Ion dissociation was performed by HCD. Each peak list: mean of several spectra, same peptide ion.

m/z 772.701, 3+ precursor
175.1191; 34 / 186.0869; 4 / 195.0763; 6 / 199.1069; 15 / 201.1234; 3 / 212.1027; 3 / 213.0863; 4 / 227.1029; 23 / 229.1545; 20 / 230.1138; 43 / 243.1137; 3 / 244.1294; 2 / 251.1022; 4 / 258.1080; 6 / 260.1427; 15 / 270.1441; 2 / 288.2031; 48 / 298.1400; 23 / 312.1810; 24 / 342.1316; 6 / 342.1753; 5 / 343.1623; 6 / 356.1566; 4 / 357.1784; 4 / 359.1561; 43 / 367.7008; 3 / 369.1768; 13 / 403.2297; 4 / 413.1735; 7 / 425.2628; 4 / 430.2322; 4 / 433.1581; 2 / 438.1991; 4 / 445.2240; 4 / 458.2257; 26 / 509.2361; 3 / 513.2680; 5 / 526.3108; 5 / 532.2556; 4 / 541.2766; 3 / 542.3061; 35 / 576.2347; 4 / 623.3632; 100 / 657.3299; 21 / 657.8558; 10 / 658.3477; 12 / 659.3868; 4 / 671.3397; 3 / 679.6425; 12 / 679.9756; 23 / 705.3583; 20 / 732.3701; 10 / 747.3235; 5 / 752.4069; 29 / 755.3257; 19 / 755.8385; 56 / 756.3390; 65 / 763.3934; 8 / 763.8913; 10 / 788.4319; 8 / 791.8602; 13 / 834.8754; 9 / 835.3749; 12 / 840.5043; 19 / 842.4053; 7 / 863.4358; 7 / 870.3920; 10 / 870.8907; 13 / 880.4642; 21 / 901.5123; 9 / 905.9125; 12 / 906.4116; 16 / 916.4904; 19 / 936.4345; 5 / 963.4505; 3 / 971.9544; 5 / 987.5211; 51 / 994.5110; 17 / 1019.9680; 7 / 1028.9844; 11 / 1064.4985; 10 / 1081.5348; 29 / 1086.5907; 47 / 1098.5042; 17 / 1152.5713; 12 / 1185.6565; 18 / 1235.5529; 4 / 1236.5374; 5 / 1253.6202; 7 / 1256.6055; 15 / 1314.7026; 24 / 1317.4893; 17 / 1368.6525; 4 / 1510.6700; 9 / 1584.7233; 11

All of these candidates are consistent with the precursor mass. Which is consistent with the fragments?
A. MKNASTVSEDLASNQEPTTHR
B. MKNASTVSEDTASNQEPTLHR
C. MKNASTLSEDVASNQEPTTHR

B: MKNASTVSEDTASNQEPTLHR.

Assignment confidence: confident, 99%
Assigned peaks: 175.1191 y(1), 243.1137 b(2)-17, 260.1427 b(2), 312.1810 y(2), 367.7008 y(6)-18(2+), 425.2628 y(3), 433.1581 int(SEDT), 445.2240 b(4), 526.3108 y(4), 532.2556 b(5), 541.2766 y(9)(2+), 623.3632 y(5), 732.3701 b(7), 752.4069 y(6), 842.4053 y(15)(2+), 863.4358 y(7)-17, 880.4642 y(7), 936.4345 y(17)(2+), 963.4505 y(18)-17(2+), 971.9544 y(18)(2+), 994.5110 y(8), 1019.9680 y(19)-18(2+), 1028.9844 y(19)(2+), 1064.4985 y(9)-17, 1081.5348 y(9), 1152.5713 y(10), 1235.5529 b(12), 1236.5374 b(12)+i, 1253.6202 y(11), 1368.6525 y(12), 1584.7233 y(14)